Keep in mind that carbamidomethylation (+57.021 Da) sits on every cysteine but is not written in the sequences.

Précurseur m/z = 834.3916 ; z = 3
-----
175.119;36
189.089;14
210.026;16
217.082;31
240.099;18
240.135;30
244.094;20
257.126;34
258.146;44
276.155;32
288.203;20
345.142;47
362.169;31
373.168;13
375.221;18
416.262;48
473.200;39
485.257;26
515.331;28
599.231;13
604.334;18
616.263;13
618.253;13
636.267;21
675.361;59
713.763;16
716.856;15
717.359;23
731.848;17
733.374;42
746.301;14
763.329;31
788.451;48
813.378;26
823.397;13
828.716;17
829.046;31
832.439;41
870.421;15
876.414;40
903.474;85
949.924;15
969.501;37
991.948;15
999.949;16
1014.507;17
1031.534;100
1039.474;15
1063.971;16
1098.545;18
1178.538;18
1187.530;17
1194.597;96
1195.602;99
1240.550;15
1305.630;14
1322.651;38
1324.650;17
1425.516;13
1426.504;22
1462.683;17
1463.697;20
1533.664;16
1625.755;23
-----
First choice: KEDENFIYSNYEHVETQVEK
Posterior probability: 99%
Theoretical neutral mass: 2500.1394 Da
Intensity explained: 37%
Backbone bonds with an ion: 15 of 19
Observed mass: 2500.153 Da
Explained peaks:
y2: 276.155
y3: 375.221
y5: 604.334
y6: 733.374
y7: 832.439
y8: 969.501
y8(2+): 485.257
y9: 1098.545
y12: 1462.683
y12(2+): 731.848
y13: 1625.755
y13(2+): 813.378
b2: 258.146
b3: 373.168
b5: 616.263
b6: 763.329
b7: 876.414
b8: 1039.474
b10: 1240.550
b16(2+): 999.949
b17(2+): 1063.971
y16-NH3(2+): 991.948
y19-NH3(2+): 1178.538
b2-H2O: 240.135
b5-NH3: 599.231
b6-NH3: 746.301
precursor-NH3(3+): 828.716
precursor-NH3(3+) M+1: 829.046
y12 M+1: 1463.697
Likely co-fragmented peptide: TDQQYQDLCVQLR [z=2] - y1 175.119, b2 217.082, y2 288.203, b3 345.142, y3 416.262, b4 473.200, y4 515.331, b5 636.267, y5 675.361, y6 788.451, y7 903.474, y8 1031.534, y9 1194.597, y10 1322.651

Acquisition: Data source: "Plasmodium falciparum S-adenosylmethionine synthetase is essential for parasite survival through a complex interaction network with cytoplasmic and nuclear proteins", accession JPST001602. The sample: organism: Plasmodium falciparum; strain: NF54; extract: streptavidin pull-down of biotinylated proteins; method: nanoLC-MS/MS Orbitrap Exploris 480 DDA positive mode. Digested with trypsin. Peptide fragmentation: HCD.